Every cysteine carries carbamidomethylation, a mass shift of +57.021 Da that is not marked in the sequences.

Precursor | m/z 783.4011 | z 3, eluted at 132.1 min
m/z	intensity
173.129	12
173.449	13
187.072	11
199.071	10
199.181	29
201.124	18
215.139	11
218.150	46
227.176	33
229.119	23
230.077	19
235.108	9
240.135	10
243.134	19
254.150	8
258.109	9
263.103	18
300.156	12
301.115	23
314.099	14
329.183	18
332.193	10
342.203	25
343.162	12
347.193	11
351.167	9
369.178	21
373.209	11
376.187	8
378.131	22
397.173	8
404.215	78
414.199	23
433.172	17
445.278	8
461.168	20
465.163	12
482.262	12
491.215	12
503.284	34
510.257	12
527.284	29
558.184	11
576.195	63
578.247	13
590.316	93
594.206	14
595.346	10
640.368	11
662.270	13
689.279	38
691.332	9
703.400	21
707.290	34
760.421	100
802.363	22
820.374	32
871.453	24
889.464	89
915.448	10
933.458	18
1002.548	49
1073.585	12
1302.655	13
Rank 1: ESDFDLILLDNALEGISVGEAK [99%]
Modified residues: none | Chemical formula: C103H166N24O38 | Monoisotopic mass: 2347.1795 Da | Precursor error: +0.8 ppm | Cleavages seen: 15 of 21 | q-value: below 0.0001 | Source protein: Sigma-54 interaction domain protein (atoC, D5RBS7) | Location: 43-64 | Order not fixed by the main ion series: E1-D5, D10-N11, A21-K22
Explained peaks: 218.150 is y2; 347.193 is y3; 404.215 is y4; 503.284 is y5; 590.316 is y6; 703.400 is y7; 760.421 is y8; 889.464 is y9; 1002.548 is y10; 1073.585 is y11; 1302.655 is y13; 594.206 is b5; 707.290 is b6; 820.374 is b7; 933.458 is b8; 201.124 is y2-NH3; 329.183 is y3-H2O; 871.453 is y9-H2O; 199.071 is b2-H2O; 314.099 is b3-H2O; 461.168 is b4-H2O; 576.195 is b5-H2O; 689.279 is b6-H2O; 802.363 is b7-H2O; 915.448 is b8-H2O; 187.072 is internal EG; 199.181 is internal LI-CO; 215.139 is internal LE-CO; 227.176 is internal LI; 229.119 is internal DL; 230.077 is internal DN; 235.108 is internal DF-CO; 243.134 is internal LE; 258.109 is internal GEA; 263.103 is internal DF; 300.156 is internal LEG; 301.115 is internal DNA; 342.203 is internal DLI; 343.162 is internal LDN; 376.187 is internal FDL; 378.131 is internal DFD; 414.199 is internal LDNA; 465.163 is internal SDFD; 491.215 is internal DFDL

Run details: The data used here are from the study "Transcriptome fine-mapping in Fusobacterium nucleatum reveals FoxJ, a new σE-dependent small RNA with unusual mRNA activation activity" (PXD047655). Organism: Fusobacterium nucleatum subsp. nucleatum ATCC 23726. Experimental condition: strain: ATCC 23726; material: cells; genome: NZ_CP028109.1. The digest was prepared with trypsin. Fragmentation by HCD; spectra measured on Orbitrap Fusion.